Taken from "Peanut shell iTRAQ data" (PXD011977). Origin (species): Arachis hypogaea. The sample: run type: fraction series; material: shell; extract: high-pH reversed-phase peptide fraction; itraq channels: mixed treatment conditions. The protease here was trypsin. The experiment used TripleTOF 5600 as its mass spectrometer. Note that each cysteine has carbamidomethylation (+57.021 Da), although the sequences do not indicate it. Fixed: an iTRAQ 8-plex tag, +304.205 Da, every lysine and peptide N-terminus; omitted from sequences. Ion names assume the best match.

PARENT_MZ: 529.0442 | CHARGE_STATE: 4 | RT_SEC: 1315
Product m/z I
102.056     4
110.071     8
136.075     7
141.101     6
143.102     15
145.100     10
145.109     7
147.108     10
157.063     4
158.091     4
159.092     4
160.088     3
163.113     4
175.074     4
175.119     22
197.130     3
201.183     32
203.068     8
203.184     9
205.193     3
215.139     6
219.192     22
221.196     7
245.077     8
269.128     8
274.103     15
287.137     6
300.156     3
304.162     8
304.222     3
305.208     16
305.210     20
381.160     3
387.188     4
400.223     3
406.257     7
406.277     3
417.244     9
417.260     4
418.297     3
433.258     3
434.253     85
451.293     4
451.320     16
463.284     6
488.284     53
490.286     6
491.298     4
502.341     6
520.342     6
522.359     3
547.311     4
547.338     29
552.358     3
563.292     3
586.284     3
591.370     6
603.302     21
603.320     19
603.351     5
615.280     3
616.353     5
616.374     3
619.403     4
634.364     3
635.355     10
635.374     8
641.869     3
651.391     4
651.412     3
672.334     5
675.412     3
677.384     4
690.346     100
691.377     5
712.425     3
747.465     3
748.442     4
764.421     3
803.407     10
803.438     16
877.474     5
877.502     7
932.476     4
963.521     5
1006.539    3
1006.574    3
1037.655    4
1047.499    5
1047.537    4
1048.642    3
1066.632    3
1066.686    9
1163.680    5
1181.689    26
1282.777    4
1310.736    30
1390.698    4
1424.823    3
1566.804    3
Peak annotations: 102.056: immonium E, 158.091: y1-NH3, 175.119: y1, 203.068: SD internal, 245.077: DE internal, 274.103: SDA internal, 287.137: y2-NH3, 300.156: DAL internal, 304.162: y2, 305.210: cleaved tag, 387.188: ISDA internal, 400.223: y3-NH3, 406.257: a1, 417.244: y3, 434.253: b1, 488.284: y4, 520.342: SK internal, 547.338: b2, 586.284: y5-NH3, 603.302: y5, 616.353: b3-H2O, 634.364: b3, 672.334: y6-H2O, 690.346: y6, 712.425: b7^2, 803.438: y7, 932.476: y8, 1047.499: y9, 1048.642: b4-H2O, 1066.686: b4, 1163.680: b5-H2O, 1181.689: b5, 1310.736: b6, 1566.804: y11
Candidate peptides:
1. EISKDEISDALER	99%
Modified residues: only the fixed ones
Calculated mass: 2112.1524 Da
Precursor error: -2.2 ppm
Intensity explained: 57%
Precursor neutral mass: 2112.148 Da
Residues the ladder does not order: none